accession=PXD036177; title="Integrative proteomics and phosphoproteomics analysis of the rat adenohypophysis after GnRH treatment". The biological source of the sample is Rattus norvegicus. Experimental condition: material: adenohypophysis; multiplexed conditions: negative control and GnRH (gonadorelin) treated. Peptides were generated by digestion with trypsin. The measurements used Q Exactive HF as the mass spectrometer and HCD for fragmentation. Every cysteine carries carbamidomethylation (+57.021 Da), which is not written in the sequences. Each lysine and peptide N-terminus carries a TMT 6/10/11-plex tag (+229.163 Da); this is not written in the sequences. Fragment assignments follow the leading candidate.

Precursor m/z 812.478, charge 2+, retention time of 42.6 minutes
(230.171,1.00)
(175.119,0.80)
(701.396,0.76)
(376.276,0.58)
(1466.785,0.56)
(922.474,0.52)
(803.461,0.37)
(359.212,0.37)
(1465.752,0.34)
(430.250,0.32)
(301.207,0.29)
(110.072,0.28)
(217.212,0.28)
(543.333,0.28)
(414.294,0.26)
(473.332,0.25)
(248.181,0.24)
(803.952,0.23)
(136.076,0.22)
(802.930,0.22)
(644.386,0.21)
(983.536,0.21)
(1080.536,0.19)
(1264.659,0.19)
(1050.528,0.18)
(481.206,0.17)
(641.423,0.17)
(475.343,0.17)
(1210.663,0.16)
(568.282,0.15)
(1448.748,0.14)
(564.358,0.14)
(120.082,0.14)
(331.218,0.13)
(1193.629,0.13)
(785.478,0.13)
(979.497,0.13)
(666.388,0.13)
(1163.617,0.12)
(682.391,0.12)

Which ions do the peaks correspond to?
376.276	y(1) +K
564.358	y(3) +ST
983.536	y(8)
1210.663	y(11) +GGL
301.207	b(1) +A
414.294	b(2) +L
641.423	b(5) +GGL
785.478	b(7) +GS
1193.629	y(11)-NH3
803.461	prec-H2O++
803.952	prec-NH3++
120.082	F immonium
230.171	tag ion

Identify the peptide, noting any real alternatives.
1. ALGGLGSGFASTK (very strong)

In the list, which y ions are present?
y1, y3, y8 and y11.